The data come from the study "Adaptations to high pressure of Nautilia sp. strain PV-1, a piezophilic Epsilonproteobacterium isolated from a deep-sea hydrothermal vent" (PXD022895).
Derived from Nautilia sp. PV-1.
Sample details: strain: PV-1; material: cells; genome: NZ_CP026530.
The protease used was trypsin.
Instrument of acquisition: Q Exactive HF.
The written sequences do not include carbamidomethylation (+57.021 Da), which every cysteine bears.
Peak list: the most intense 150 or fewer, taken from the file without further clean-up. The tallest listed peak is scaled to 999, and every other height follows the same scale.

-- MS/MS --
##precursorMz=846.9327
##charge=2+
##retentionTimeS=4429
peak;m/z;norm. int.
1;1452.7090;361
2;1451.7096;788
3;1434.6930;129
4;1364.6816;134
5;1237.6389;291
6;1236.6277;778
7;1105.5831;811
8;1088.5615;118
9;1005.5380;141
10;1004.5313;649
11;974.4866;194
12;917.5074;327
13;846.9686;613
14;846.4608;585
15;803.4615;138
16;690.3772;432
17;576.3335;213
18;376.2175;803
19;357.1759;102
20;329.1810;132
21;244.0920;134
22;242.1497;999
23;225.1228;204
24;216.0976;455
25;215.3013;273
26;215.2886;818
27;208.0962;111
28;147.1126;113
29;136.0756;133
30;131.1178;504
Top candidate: LQSQMTSNINSITQK - 0.99
Modifications: none; Chemical formula: C69H121N21O26S; Calculated mass: 1691.8512 Da; Protein match: Aspartate aminotransferase (NAMH_0822, B9L9B7); Protein positions: 261-275
Annotation:
* 147.1126 = y1
* 216.0976 = int(QS)
* 225.1228 = b2-NH3
* 242.1497 = b2
* 329.1810 = b3
* 376.2175 = y3
* 576.3335 = y5
* 690.3772 = y6
* 803.4615 = y7
* 917.5074 = y8
* 1004.5313 = y9
* 1005.5380 = y9 13C
* 1088.5615 = y10-NH3
* 1105.5831 = y10
* 1236.6277 = y11
* 1237.6389 = y11 13C
* 1364.6816 = y12
* 1434.6930 = y13-NH3
* 1451.7096 = y13
* 1452.7090 = y13 13C